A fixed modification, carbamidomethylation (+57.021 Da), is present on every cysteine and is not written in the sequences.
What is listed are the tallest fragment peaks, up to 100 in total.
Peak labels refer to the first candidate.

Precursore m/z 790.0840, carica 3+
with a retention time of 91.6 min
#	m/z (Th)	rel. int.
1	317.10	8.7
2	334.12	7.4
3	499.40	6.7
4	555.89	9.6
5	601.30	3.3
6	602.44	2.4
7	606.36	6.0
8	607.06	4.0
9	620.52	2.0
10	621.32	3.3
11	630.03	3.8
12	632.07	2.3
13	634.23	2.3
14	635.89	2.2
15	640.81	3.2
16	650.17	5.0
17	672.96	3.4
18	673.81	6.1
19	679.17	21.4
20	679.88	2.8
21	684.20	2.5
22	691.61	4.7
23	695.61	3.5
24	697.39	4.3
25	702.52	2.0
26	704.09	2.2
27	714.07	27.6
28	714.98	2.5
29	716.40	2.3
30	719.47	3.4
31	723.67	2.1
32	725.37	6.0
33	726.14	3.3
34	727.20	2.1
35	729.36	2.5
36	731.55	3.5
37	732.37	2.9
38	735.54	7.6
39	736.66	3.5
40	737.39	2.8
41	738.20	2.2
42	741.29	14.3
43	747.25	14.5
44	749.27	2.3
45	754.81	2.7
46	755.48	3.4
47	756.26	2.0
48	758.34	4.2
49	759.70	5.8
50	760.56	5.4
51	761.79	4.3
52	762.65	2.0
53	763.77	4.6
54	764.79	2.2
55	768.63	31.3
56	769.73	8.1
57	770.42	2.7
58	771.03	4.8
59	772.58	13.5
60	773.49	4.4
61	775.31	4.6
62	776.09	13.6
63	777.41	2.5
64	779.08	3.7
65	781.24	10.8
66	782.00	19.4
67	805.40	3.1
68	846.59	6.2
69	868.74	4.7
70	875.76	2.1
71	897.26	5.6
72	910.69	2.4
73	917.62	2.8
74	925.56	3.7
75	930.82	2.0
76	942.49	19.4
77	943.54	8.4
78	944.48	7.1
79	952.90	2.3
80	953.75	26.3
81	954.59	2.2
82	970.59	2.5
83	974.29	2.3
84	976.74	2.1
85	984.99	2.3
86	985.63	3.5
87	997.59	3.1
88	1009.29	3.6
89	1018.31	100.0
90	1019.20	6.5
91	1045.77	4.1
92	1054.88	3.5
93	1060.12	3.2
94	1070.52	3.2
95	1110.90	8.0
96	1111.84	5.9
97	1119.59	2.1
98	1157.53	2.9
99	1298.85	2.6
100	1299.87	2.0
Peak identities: 334.12 y2, 555.89 b9 2+, 620.52 b5, 679.17 b18 3+, 714.07 b12 2+, 719.47 b6, 741.29 b19 3+, 942.49 y8, 943.54 y8 M+1, 953.75 b17 2+, 997.59 b8, 1018.31 b18 2+, 1070.52 y9, 1110.90 b19 2+ or b9, 1157.53 y10, 1298.85 b11, 1299.87 b11 M+1
Peptide: HINRVVYDITSKPPATIEWE, near certain
Theoretical neutral mass: 2367.2223 Da; Precursor error: +3.3 ppm; Matched intensity: 40%; Source protein: GMP synthase [glutamine-hydrolyzing] (guaA, P29727)

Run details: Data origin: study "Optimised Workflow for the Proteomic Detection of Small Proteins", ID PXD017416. Sample: Bacillus subtilis subsp. subtilis str. 168. Conditions of this sample: strain: 168 trp+; material: cells; extract: Lys-C digest; method: LTQ Orbitrap Elite, CID. Fragmentation | CID. MS2 resolution: low (0.5 m/z tolerance).